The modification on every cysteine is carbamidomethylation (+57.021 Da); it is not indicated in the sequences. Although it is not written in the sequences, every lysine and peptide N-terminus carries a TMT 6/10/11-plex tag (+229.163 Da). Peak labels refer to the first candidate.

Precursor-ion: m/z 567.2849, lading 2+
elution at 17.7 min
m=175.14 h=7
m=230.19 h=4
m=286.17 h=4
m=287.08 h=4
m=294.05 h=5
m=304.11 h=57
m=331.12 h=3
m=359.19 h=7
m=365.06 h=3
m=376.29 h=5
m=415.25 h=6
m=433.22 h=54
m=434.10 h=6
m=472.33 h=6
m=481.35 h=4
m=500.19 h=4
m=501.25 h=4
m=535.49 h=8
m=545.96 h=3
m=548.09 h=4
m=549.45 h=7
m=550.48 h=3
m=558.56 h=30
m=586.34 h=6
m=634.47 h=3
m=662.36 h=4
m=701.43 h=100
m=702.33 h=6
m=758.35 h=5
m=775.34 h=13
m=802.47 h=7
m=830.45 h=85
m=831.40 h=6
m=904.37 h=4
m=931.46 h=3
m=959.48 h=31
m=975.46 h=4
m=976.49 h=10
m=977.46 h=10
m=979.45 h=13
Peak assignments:
  175.14 y1
  304.11 y2
  433.22 y3
  662.36 y5
  775.34 y6
  359.19 b1
  472.33 b2
  586.34 b3
  701.43 b4
  830.45 b5
  959.48 b6
  286.17 y2-18
  287.08 y2-17
  415.25 y3-18
  758.35 y6-17
  802.47 a5
  931.46 a6
  558.56 p-18^2
  434.10 y3 M+1
  702.33 b4 M+1
  831.40 b5 M+1
Assignment: ELNDEER
Match confidence: secure
Alternatives: none
Chemical formula: C43[13C]4H77N12[15N]O19; Error: -0.9 ppm; Share of listed intensity explained: 81%; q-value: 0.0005; Neutral mass: 1132.555 Da; Residues whose order the peaks leave open: none

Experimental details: Species: Homo sapiens. Experimental condition: fraction: 2. enzyme=trypsin. Tandem mass spectra were obtained on Orbitrap Fusion Lumos by means of CID fragmentation. The fragment scans are low resolution (about ±0.5 m/z).